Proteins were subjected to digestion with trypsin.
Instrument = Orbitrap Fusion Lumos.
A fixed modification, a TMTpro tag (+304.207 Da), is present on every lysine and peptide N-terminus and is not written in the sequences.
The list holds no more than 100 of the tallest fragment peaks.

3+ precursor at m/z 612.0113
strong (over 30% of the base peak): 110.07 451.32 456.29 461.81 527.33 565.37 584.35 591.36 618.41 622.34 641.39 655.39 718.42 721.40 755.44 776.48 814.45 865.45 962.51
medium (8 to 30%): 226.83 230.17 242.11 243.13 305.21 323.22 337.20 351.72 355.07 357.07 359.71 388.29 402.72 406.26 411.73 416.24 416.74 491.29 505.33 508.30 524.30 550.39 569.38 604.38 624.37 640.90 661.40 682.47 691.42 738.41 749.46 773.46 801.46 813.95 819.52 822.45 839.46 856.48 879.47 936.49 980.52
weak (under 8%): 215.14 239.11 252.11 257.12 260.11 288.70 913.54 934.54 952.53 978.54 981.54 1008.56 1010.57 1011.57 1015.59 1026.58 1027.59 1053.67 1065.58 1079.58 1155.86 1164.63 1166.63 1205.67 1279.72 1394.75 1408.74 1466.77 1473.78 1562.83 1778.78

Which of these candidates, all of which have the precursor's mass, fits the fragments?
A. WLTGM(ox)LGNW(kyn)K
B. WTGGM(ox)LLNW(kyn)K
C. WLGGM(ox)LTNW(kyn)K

C (WLGGM(ox)LTNW(kyn)K).

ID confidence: probable, 90%
Annotation:
tag ion 305.21
y1 451.32
b1 491.29
b2 604.38
y2-NH3 624.37
y2 641.39
b3 661.40
b4 718.42
y3-NH3 738.41
y3 755.44
b5-CH4SO 801.46
y4-NH3 839.46
y4 856.48
b5 865.45
b6 978.54
b7-CH4SO 1015.59
b7 1079.58